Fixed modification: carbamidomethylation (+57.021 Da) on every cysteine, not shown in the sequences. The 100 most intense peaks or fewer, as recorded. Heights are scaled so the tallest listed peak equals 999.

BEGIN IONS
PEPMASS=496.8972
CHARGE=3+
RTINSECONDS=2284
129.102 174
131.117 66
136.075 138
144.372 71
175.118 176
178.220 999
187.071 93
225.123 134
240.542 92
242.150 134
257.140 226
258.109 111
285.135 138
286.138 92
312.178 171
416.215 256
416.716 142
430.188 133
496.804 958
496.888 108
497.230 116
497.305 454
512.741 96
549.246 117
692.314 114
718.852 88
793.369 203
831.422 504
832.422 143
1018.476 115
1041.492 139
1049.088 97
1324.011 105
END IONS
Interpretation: HFYTFTNEHHR (0.99)
Molecular formula: C68H89N21O18
Share of listed intensity explained: 27%
Bond coverage: 8 of 10
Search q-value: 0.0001
Protein: Exosome complex exonuclease RRP44 (DIS3, Q9Y2L1)
Location: 119-129
Order not shown by the fragments: H1-F2, N7-E8
Interpreted peaks:
  136.075 imm. Y
  175.118 y1
  225.123 y3++
  257.140 a2
  285.135 b2
  312.178 y2
  430.188 b3-H2O
  512.741 y8-NH3++
  549.246 b4
  692.314 y5
  793.369 y6
  1041.492 y8

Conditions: Taxon: Homo sapiens. HEK293T lysates trypsin-digested; K-ε-GG ubiquitin remnant peptides enriched (PTMScan kit); EASY-nLC 1200 C18 120-min gradient; Orbitrap Fusion Lumos DDA, HCD 30%. Sample conditions: strain: HEK293T; material: cells; genotype: mysterin RING finger and RZ finger mutant (H4014N/H4509A) overexpression; extract: K-ε-GG ubiquitin remnant peptide enrichment. Cleavage enzyme: trypsin. Spectra were recorded on Orbitrap Fusion Lumos using HCD fragmentation.